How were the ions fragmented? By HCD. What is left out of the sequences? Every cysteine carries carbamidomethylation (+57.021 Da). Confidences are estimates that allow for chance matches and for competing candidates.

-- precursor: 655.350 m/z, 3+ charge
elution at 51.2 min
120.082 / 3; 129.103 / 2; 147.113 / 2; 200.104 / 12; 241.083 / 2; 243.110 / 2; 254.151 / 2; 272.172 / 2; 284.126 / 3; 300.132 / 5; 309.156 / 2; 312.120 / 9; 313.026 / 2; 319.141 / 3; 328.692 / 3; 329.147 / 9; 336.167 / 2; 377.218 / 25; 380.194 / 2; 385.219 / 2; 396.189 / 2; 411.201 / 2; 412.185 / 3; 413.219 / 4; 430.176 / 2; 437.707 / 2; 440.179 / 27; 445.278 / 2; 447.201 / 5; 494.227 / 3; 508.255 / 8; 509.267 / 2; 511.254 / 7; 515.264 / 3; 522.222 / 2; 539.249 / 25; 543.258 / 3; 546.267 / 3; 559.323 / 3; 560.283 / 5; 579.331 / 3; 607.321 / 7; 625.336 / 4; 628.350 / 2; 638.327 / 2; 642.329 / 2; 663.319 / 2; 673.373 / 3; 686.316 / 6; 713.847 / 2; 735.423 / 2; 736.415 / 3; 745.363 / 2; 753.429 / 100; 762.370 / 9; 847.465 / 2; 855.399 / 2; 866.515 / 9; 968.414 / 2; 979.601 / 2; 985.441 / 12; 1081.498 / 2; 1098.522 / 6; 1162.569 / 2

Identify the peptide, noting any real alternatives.
#1 [Gln->pyro-Glu]-QEAQVFGNQLIPPNAQVK: 99%

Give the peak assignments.
120.082  Imm-F
129.103  y1-H2O
147.113  y1
200.104  internal-AQ
241.083  b2
243.110  internal-NQ
284.126  a3
300.132  internal-GNQ
309.156  internal-PPN
312.120  b3
319.141  internal-FGN
328.692  y6^2+
329.147  internal-EAQ
377.218  y7^2+
380.194  internal-PPNA
411.201  internal-PNAQ
412.185  a4
413.219  internal-GNQL
440.179  b4
445.278  y4
447.201  internal-FGNQ
508.255  internal-PPNAQ
511.254  a5
522.222  b5-NH3
539.249  b5
559.323  y5
607.321  internal-PPNAQV
686.316  b6
753.429  y7
866.515  y8
968.414  b9-NH3
979.601  y9
985.441  b9
1081.498  b10-NH3
1098.522  b10

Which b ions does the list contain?
b2, b3, b4, b5, b6, b9 and b10.